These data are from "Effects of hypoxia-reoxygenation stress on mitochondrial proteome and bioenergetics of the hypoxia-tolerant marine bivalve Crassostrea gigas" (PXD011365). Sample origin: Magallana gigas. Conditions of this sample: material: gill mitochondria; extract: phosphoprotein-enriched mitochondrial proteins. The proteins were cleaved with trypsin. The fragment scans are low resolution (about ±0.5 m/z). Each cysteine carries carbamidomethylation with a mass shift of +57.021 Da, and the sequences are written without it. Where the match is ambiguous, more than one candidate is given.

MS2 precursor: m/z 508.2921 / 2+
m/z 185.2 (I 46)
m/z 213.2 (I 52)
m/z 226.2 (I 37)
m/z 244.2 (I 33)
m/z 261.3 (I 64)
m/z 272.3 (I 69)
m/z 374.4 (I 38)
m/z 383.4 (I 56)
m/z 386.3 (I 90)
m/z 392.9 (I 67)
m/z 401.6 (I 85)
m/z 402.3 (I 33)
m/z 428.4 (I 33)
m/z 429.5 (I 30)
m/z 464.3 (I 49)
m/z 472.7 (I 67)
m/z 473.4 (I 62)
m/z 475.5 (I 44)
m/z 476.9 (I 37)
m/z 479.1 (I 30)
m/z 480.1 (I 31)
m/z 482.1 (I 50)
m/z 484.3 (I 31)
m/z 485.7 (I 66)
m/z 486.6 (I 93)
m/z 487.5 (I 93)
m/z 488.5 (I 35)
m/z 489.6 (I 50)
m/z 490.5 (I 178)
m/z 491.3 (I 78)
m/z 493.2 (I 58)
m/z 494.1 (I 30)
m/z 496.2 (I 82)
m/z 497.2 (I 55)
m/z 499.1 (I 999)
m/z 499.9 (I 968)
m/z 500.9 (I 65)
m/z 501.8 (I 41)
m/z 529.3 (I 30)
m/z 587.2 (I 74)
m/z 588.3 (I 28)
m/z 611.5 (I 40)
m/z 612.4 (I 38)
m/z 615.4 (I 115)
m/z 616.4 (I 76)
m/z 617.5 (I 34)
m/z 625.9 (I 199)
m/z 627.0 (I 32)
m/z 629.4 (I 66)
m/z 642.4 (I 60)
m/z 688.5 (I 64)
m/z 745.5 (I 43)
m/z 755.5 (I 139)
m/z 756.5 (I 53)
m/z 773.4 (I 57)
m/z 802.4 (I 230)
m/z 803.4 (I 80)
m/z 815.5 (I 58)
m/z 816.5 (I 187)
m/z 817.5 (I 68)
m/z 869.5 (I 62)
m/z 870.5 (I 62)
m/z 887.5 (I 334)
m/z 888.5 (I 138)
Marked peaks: y2 +NK at 261.3; y3 +I at 374.4; y4 +I at 487.5; y6 +EE at 745.5; y7 +A at 816.5; y8 +A at 887.5; b5 at 529.3; b6 +I at 642.4; b7 +I at 755.5; precursor-H2O^2 at 499.1; y4 isotope at 488.5; b7 isotope at 756.5; y7 isotope at 817.5; y8 isotope at 888.5
Candidate sequences:
#1 KAAEEIINK 99%
Molecular formula: C44H78N12O15; Precursor error: -1.3 ppm; Explained intensity: 36%; Cleavages seen: 6 of 8; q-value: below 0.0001; Neutral mass: 1014.570 Da; Order not fixed by the main ion series: N8-K9